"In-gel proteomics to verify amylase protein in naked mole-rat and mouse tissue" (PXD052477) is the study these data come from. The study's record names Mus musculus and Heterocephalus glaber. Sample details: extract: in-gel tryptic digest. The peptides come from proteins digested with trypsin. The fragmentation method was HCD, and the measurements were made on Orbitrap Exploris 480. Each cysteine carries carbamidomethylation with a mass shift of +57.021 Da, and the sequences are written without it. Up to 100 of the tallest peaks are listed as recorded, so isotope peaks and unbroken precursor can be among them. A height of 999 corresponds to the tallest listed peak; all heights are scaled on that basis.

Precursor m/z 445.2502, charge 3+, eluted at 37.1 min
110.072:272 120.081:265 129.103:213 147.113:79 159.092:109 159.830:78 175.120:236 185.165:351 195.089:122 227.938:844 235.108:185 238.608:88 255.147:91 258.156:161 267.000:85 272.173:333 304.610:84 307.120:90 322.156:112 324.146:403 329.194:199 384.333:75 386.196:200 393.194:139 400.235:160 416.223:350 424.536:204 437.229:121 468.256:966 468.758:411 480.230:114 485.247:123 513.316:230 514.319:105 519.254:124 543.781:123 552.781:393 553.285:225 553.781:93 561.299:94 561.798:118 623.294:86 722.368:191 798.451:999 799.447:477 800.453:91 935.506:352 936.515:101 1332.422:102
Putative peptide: VLWHGEVLQPR (prob. 99%)
PTMs: none
Elemental formula: C62H96N18O15
Share of listed intensity explained: 57%
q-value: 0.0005
Protein: Catechol O-methyltransferase domain-containing protein 1 (COMTD1, A0A0P6K1N1)
Protein positions: 213-223
Precursor neutral mass: 1332.729 Da
Stretches of unproven order: V1-L2, G5-E6
Fragment ions:
m/z 798.451: y7
m/z 468.256: y8++
m/z 468.758: y8++ M+1
m/z 324.146: int WH
m/z 552.781: y9-NH3++
m/z 935.506: y8
m/z 185.165: a2
m/z 272.173: y2
m/z 110.072: Imm-H
m/z 175.120: y1
m/z 513.316: y4
m/z 553.285: y9-NH3++ M+1
m/z 722.368: b6
m/z 400.235: y3
m/z 195.089: int HG
m/z 437.229: int LWH
m/z 561.798: y9++ M+1
m/z 159.092: Imm-W
m/z 514.319: y4 M+1
m/z 936.515: y8 M+1
m/z 561.299: y9++
m/z 255.147: y2-NH3